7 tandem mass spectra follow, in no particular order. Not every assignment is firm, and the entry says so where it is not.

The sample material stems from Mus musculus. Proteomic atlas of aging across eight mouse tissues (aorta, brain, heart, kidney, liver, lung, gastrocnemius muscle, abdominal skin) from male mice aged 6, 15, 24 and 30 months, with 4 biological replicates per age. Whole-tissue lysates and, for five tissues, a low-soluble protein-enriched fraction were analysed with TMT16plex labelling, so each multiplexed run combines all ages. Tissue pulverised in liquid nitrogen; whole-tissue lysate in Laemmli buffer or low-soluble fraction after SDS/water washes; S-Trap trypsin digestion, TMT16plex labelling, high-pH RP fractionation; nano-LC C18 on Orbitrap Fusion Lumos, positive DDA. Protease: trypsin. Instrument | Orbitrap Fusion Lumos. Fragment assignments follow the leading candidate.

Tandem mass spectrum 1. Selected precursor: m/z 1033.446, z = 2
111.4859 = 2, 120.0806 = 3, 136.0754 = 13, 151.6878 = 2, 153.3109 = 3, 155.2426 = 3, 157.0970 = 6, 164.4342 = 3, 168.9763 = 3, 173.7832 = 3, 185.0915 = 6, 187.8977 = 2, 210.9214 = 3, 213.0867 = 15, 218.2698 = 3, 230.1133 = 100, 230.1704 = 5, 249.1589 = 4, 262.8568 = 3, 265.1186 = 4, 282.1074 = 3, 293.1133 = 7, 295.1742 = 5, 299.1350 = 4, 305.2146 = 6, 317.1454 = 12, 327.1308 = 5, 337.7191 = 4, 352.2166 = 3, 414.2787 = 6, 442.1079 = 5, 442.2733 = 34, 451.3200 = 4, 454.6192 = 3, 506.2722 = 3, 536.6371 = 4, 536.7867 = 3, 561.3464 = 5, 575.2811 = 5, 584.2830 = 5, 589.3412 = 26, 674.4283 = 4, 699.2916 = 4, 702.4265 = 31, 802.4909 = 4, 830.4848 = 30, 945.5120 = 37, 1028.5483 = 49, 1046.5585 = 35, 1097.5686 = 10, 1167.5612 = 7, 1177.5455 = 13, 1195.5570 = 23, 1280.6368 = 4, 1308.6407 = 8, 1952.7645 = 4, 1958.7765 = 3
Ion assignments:
  120.0806 immonium F
  136.0754 immonium Y
  157.0970 internal SP-CO
  185.0915 internal SP
  213.0867 y2-NH3
  230.1133 y2
  265.1186 internal YE-CO
  293.1133 internal YE
  299.1350 y3-H2O
  305.2146 cleaved tag
  317.1454 y3
  414.2787 a1
  442.1079 internal YEC[+45.9877]
  442.2733 b1
  561.3464 a2
  589.3412 b2
  674.4283 a3
  702.4265 b3
  802.4909 a4
  830.4848 b4
  945.5120 b5
  1028.5483 b6-H2O
  1046.5585 b6
  1167.5612 a7
  1177.5455 b7-H2O
  1195.5570 b7
  1280.6368 a8
  1308.6407 b8
Proposed sequence: [+304.2071]-HFIQDTC[+45.9877]LYEC[+45.9877]SPN
Estimated confidence: very likely

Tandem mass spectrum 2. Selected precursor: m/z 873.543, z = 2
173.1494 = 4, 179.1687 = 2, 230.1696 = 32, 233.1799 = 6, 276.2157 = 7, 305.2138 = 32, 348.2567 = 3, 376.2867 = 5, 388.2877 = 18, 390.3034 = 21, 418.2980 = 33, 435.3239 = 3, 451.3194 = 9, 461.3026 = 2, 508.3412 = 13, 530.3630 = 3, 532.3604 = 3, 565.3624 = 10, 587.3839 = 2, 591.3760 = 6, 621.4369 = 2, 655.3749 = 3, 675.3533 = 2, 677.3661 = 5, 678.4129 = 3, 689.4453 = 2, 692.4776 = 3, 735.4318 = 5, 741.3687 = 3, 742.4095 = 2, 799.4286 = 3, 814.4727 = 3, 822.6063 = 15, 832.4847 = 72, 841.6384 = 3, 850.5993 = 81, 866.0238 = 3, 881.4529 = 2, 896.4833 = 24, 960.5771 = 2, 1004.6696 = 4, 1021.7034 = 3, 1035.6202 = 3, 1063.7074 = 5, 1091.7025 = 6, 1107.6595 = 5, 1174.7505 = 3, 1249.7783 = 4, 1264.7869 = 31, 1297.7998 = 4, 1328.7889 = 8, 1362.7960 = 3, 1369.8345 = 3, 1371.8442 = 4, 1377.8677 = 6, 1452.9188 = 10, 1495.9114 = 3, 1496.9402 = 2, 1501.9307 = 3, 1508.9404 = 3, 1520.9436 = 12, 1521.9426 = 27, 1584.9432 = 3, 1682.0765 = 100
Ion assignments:
  305.2138 cleaved tag
  390.3034 a1
  418.2980 b1
  451.3194 y1
  508.3412 y2
  587.3839 internal K(tmtpro)PG
  591.3760 y3-CH4SO
  655.3749 y3
  678.4129 y4-CH4SO
  735.4318 y5-CH4SO
  742.4095 y4
  799.4286 y5
  822.6063 a2
  832.4847 y6-CH4SO
  850.5993 b2
  896.4833 y6
  1004.6696 b4
  1063.7074 a5
  1091.7025 b5
  1174.7505 b6-CH4SO
  1264.7869 y7-CH4SO
  1328.7889 y7
Proposed sequence: (tmtpro)-IK(tmtpro)PGSM(ox)GK(tmtpro)
Estimated confidence: near certain
Modified residues: a TMTpro tag on the N-terminus, a TMTpro tag on K2, oxidation on M6 and a TMTpro tag on K8

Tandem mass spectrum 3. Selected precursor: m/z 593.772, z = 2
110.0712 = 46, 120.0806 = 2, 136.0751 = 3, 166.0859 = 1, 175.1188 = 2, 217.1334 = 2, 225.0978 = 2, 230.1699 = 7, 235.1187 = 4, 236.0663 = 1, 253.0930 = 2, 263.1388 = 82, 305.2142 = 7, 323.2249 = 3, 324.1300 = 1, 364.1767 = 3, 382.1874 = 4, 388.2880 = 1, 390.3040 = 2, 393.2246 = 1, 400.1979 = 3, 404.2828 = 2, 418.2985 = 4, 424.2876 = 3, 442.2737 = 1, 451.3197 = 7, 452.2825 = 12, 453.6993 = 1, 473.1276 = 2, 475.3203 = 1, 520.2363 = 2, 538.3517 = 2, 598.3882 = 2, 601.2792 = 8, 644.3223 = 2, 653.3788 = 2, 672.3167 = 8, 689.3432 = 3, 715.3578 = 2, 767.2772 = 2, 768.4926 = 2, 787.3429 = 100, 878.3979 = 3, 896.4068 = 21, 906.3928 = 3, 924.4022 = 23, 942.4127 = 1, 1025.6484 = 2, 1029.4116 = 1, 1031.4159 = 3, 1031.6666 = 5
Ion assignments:
  110.0712 immonium H
  120.0806 immonium F
  166.0859 y1
  225.0978 internal DH-CO
  235.1187 internal HP
  253.0930 internal DH
  263.1388 y2
  305.2142 cleaved tag
  324.1300 internal ADH
  382.1874 y3-H2O
  400.1979 y3
  424.2876 a1
  452.2825 b1
  453.6993 b5-H2O²⁺
  473.1276 internal C[+45.9877]ADH
  601.2792 b2
  644.3223 a3
  672.3167 b3
  787.3429 b4
  896.4068 a5
  906.3928 b5-H2O
  924.4022 b5
Proposed sequence: [+304.2071]-FC[+45.9877]ADHPF
Estimated confidence: very likely

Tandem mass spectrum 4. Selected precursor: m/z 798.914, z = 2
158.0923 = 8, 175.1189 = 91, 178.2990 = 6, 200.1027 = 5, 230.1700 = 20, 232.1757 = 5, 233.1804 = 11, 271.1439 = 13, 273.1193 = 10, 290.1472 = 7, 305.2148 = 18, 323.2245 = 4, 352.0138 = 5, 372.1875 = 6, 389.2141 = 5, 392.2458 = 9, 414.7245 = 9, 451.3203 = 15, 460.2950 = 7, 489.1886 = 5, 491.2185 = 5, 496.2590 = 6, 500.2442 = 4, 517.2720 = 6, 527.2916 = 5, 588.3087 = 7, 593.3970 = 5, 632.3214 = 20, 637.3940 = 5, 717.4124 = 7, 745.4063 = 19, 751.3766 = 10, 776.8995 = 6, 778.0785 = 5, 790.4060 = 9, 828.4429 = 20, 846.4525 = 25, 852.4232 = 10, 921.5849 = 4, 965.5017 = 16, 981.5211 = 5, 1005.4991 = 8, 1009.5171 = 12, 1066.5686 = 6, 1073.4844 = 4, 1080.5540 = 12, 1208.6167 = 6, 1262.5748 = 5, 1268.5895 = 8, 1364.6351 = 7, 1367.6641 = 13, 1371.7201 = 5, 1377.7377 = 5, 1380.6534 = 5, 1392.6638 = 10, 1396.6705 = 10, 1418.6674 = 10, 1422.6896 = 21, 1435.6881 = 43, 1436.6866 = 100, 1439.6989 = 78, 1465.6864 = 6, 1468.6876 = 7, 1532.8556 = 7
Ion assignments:
  158.0923 y1-NH3
  175.1189 y1
  273.1193 y2-NH3
  290.1472 y2
  305.2148 cleaved tag
  372.1875 y3-NH3
  389.2141 y3
  500.2442 y4-NH3
  517.2720 y4
  588.3087 y5
  632.3214 b3
  717.4124 a4
  745.4063 b4
  751.3766 y6
  790.4060 p-NH3²⁺
  828.4429 b5-H2O
  846.4525 b5
  852.4232 y7
  965.5017 y8
  981.5211 a6
  1009.5171 b6
  1080.5540 b7
  1208.6167 b8
  1422.6896 b10
Proposed sequence: (tmtpro)-D(-h2o)ETLTYAQVDR
Estimated confidence: toss-up
Other candidates: (tmtpro)-DE(-h2o)TLTYAQVDR [long shot]
Too few site-determining ions to place the modification firmly.

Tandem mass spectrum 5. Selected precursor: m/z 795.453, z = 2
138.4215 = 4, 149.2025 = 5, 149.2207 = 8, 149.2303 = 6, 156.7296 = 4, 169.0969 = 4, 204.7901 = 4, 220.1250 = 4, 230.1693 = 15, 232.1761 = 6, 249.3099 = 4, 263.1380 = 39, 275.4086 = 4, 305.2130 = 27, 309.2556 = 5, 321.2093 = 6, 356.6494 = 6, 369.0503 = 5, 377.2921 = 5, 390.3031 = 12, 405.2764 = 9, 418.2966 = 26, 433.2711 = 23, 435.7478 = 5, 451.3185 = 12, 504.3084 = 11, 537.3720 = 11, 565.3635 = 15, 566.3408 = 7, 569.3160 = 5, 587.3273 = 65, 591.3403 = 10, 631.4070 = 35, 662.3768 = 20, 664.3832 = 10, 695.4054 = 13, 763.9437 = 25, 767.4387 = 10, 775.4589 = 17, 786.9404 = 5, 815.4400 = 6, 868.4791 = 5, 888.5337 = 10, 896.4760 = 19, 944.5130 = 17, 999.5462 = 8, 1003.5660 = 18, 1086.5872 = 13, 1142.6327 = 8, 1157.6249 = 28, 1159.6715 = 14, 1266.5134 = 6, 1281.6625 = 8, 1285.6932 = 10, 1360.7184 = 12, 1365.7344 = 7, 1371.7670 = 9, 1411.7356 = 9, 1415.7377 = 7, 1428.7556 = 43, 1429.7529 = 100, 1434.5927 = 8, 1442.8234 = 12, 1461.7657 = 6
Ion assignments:
  263.1380 y2
  305.2130 cleaved tag
  405.2764 a1
  433.2711 b1
  504.3084 b2
  587.3273 y5
  591.3403 b3
  662.3768 b4
  664.3832 b10²⁺
  775.4589 b5
  786.9404 p-NH3²⁺
  815.4400 y7
  1003.5660 b7
  1086.5872 y10
  1157.6249 y11
  1159.6715 b8
Proposed sequence: (tmtpro)-QASALIDRPAPF
Estimated confidence: near certain
Modified residues: a TMTpro tag on the N-terminus

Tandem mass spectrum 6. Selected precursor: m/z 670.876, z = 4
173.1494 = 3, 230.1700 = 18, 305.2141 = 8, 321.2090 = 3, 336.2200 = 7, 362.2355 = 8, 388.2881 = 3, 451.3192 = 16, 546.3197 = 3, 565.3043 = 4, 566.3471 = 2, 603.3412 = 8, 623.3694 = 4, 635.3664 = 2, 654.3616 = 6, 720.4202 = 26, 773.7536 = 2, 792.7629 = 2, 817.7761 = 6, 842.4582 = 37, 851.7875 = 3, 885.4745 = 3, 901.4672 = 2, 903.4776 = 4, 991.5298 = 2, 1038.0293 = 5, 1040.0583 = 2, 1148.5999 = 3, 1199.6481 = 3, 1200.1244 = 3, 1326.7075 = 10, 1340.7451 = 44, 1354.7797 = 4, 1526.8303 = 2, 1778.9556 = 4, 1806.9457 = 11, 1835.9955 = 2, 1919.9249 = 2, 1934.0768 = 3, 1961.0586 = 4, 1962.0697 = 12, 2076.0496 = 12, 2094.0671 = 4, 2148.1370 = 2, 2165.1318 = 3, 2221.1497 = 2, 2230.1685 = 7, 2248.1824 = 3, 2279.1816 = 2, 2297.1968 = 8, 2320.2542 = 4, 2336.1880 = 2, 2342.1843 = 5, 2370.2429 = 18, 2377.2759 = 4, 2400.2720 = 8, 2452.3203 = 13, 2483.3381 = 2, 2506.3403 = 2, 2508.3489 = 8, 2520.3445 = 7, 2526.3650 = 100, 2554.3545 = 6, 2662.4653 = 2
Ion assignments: none
Proposed sequence: not identified

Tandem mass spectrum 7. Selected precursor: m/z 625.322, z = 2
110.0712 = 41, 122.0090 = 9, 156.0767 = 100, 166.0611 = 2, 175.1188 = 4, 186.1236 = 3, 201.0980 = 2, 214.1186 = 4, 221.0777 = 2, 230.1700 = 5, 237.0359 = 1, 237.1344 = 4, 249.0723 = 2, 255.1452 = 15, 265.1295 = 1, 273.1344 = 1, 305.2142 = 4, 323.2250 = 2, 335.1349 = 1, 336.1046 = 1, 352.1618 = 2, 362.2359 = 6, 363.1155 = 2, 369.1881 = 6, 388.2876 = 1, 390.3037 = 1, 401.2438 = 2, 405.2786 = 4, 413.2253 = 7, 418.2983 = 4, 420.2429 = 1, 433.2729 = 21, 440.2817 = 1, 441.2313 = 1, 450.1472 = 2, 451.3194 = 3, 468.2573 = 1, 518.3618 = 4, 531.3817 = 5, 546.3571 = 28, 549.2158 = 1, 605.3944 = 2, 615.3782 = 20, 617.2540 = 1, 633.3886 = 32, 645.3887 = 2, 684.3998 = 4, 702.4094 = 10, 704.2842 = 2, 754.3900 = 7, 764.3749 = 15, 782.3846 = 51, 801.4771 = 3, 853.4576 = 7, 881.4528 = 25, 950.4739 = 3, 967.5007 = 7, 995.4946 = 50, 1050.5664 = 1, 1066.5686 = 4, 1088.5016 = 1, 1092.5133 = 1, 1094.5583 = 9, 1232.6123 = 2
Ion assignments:
  110.0712 immonium H
  156.0767 y1
  186.1236 internal VN-CO
  214.1186 internal VN
  221.0777 internal C[+45.9877]V-CO
  237.0359 internal SC[+45.9877]
  237.1344 y2-H2O
  249.0723 internal C[+45.9877]V
  255.1452 y2
  305.2142 cleaved tag
  336.1046 internal SC[+45.9877]V
  352.1618 y3-NH3
  362.2359 b1
  363.1155 internal C[+45.9877]VN
  369.1881 y3
  405.2786 a2
  433.2729 b2
  450.1472 internal SC[+45.9877]VN
  468.2573 y4
  518.3618 a3
  546.3571 b3
  605.3944 a4
  615.3782 b4-H2O
  617.2540 y5
  633.3886 b4
  704.2842 y6
  754.3900 a5
  764.3749 b5-H2O
  782.3846 b5
  853.4576 a6
  881.4528 b6
  967.5007 a7
  995.4946 b7
  1066.5686 a8
  1094.5583 b8
Proposed sequence: [+304.2071]-GAISC[+45.9877]VNVH
Estimated confidence: very likely